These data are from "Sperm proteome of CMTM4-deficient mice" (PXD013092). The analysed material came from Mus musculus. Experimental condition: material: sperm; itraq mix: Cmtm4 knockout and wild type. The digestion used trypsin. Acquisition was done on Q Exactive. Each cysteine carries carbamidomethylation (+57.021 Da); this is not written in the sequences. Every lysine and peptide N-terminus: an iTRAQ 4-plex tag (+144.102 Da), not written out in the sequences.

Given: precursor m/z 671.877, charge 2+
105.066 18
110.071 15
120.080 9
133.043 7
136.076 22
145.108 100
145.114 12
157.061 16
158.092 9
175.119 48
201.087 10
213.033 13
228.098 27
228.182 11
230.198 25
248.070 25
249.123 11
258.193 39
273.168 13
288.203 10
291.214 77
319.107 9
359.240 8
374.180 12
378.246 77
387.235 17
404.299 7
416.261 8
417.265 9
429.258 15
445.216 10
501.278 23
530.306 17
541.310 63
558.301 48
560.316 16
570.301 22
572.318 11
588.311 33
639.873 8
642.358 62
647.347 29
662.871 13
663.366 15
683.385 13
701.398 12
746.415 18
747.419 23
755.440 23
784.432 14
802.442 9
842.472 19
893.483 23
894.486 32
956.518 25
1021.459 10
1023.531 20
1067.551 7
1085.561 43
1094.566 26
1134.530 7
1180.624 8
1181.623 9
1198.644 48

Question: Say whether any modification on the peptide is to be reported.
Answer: No, none.

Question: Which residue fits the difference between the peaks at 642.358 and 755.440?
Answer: Delta = 113.082; match: leucine or isoleucine (L/I) (residue mass 113.084).

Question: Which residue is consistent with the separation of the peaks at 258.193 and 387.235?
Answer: A residue mass of 129.043, that of glutamate (E), matches the observed gap of 129.042.

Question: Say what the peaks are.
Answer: 291.214 [y1] | 378.246 [y2] | 541.310 [y3] | 642.358 [y4] | 755.440 [y5] | 842.472 [y6] | 956.518 [y7] | 1085.561 [y8] | 258.193 [b1] | 387.235 [b2] | 501.278 [b3] | 588.311 [b4] | 701.398 [b5] | 802.442 [b6] | 1067.551 [y8-H2O] | 570.301 [b4-H2O] | 683.385 [b5-H2O] | 784.432 [b6-H2O] | 230.198 [a1] | 359.240 [a2] | 560.316 [a4] | 662.871 [parent-H2O 2+] | 663.366 [parent-NH3 2+] | 136.076 [immonium Y] | 145.108 [intact tag]

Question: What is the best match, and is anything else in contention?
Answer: IENSLTYSK (very high)

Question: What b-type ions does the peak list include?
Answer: b1, b2, b3, b4, b5 and b6.